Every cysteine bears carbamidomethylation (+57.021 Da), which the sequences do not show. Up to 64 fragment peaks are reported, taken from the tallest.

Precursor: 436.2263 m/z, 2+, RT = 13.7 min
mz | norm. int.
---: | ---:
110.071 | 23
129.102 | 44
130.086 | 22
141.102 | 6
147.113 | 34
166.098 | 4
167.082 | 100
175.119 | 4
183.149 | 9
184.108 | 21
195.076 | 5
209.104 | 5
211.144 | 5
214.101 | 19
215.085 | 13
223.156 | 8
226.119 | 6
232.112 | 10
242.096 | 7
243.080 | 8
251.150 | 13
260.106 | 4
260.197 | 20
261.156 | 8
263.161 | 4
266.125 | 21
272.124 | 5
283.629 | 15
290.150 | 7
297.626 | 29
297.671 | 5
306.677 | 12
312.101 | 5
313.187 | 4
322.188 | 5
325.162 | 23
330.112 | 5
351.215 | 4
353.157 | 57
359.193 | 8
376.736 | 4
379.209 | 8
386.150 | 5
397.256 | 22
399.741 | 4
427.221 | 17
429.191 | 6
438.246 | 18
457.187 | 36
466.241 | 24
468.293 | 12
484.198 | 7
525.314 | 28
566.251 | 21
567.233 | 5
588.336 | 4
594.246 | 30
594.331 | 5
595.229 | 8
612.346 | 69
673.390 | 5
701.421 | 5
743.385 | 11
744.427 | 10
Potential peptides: {"QMSGAHIK": 0.99}
Modified residues: none
Molecular formula: C36H62N12O11S
Calculated mass: 870.4382 Da
Explained intensity: 60%
Cleavages seen: 7 of 7
Precursor neutral mass: 870.438 Da
Order not shown by the fragments: none
Interpreted peaks:
ion	m/z
imm(H)	110.07
y1-H2O	129.10
y1-NH3	130.09
y1	147.11
internal AH	209.10
internal HI-CO	223.16
a2	232.11
b2-H2O	242.10
b2-NH3	243.08
internal HI	251.15
b2	260.11
y2	260.20
y5++	263.16
internal GAH	266.13
b6-H2O++	297.63
y6-H2O++	297.67
y6++	306.68
internal AHI	322.19
b3-NH3	330.11
internal SGAH	353.16
internal GAHI	379.21
b4-H2O	386.15
y3	397.26
precursor-H2O++	427.22
b5-H2O	457.19
y4	468.29
y5	525.31
b6-H2O	594.25
y6-H2O	594.33
b6-NH3	595.23
y6	612.35
y7	743.39

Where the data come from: Sampled organism(s): Homo sapiens. Sample conditions: clinical group: histologically normal; time: adult; material: retina; extract: basic reversed-phase peptide fractionation; method: basic reversed-phase fractionation, LTQ Orbitrap Elite; fraction: 17. Enzyme: trypsin. Fragmentation by HCD.